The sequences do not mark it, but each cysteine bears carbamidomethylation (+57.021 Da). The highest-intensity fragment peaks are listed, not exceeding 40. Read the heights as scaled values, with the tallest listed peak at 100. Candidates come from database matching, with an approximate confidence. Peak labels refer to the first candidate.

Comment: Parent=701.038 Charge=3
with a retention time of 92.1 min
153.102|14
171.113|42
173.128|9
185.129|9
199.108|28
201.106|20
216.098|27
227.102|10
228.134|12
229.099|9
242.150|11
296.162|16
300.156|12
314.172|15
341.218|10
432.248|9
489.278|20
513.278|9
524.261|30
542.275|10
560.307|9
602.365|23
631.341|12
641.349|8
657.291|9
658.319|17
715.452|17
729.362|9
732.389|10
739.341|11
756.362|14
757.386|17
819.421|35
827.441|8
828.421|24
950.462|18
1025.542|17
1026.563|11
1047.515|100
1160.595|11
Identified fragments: 153.10 is b2-H2O; 171.11 is b2; 185.13 is internal AI; 201.11 is internal PM-CO; 228.13 is internal GLG; 229.10 is internal PM; 300.16 is b3; 341.22 is internal LGVA; 432.25 is y4; 524.26 is y10++; 560.31 is y5; 631.34 is y6; 658.32 is b7; 732.39 is y7; 757.39 is b8; 819.42 is y8; 827.44 is y17-NH3++; 950.46 is y9; 1047.52 is y10; 1160.60 is y11
Peptide: AVEMGLGVAILPMSTAQGEVK, probability 0.99
Modified residues: none
Monoisotopic mass: 2100.0959 Da
Matched intensity: 57%
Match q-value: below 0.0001
Protein match: Transcriptional regulator, LysR family (MXAN_1402, Q1DCG4)
Organism: Myxococcus xanthus
Observed mass: 2100.092 Da
Residues the ladder does not order: A1-V2, M4-G7, A9-I10, G18-K21

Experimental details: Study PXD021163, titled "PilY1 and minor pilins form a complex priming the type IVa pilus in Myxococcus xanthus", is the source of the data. Sampled organism(s): Myxococcus xanthus DK 1622. Experimental condition: strain: DK1622 derivative. For digestion, trypsin was used. Source instrument: Q Exactive.